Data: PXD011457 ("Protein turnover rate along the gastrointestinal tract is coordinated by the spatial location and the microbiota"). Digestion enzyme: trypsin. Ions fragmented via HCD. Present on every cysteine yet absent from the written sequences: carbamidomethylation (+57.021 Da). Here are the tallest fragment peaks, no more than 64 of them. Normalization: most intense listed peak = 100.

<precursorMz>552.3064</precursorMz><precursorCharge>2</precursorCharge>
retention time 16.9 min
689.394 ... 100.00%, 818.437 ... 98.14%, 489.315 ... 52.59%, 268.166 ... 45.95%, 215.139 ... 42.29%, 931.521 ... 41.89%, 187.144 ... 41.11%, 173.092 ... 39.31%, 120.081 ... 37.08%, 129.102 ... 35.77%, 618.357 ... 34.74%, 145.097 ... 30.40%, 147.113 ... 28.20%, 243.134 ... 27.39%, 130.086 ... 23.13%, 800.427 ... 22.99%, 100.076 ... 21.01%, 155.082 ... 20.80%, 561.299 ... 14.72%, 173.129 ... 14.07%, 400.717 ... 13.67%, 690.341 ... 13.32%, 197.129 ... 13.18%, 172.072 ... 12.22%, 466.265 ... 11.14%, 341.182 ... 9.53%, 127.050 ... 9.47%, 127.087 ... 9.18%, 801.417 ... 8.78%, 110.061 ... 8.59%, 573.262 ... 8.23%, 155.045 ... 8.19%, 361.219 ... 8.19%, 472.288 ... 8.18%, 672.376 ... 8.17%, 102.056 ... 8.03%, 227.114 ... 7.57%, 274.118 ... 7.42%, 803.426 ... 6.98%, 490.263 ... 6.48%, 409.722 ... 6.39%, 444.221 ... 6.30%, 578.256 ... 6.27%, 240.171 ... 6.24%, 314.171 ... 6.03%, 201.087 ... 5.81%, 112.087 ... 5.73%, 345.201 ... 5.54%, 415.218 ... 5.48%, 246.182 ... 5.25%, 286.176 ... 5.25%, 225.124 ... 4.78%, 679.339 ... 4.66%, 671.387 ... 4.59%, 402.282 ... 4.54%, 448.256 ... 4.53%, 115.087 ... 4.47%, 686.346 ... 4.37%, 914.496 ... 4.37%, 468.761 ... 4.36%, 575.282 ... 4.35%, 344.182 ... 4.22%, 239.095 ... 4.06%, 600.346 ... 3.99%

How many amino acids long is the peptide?
Its length is 10 residues.

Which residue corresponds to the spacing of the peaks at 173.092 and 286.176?
The separation is 113.084, consistent with leucine or isoleucine (L/I) at residue mass 113.084.

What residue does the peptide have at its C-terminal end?
K, lysine.

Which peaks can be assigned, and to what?
147.113: y(1) +K, 246.182: y(2) +V, 402.282: y(3) +R, 489.315: y(4) +S, 618.357: y(5) +E, 689.394: y(6) +A, 345.201: y(6)++, 818.437: y(7) +E, 409.722: y(7)++, 931.521: y(8) +L, 466.265: y(8)++, 173.092: b(2) +AT, 286.176: b(3) +L, 415.218: b(4) +E, 129.102: y(1)-H2O, 130.086: y(1)-NH3, 472.288: y(4)-NH3, 600.346: y(5)-H2O, 671.387: y(6)-H2O, 800.427: y(7)-H2O, 801.417: y(7)-NH3, 400.717: y(7)-H2O++, 914.496: y(8)-NH3, 155.082: b(2)-H2O, 268.166: b(3)-H2O, 145.097: a(2), 187.144: internal TL-CO, 197.129: internal TL-H2O, 201.087: internal EA, 215.139: internal TL, 225.124: internal LE-H2O, 243.134: internal LE, 314.171: internal LEA, 344.182: internal TLE, 444.221: internal AESR, 102.056: Imm-E, 112.087: Imm-R-NH3

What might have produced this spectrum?
ATLEAESRVK, probability 99%

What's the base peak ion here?
The signal at m/z 689.394 corresponds to y(6), namely the last 6 residues (AESRVK), charge 1+.

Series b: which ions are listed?
b2, b3 and b4.

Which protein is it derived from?
Desmoplakin (Dsp, E9Q557), residues 1853 to 1862.